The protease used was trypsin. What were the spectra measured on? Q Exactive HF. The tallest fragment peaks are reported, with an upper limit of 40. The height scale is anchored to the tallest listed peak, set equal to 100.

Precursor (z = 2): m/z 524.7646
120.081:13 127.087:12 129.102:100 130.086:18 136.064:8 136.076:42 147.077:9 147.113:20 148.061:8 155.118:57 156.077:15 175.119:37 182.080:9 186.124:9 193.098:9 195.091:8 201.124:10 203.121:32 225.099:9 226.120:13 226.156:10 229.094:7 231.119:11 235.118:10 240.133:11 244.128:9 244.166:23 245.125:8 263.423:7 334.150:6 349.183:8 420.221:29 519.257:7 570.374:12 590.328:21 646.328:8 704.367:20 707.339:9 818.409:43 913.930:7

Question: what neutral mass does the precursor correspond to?
Multiplying (m/z − 1.00728) by 2 gives a neutral mass of 1047.515 Da.

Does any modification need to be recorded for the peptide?
The answer is no.

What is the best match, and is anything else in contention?
1) VMNNGIASSR (almost certain)

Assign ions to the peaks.
y1	175.119
a2	203.121
b2	231.119
y2-NH3	245.125
y3	349.183
y4	420.221
y6	590.328
y7	704.367
y8	818.409

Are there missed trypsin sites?
No, none.

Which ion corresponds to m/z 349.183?
That's y3 at m/z 349.183, in other words the last 3 residues (SSR), charge 1+.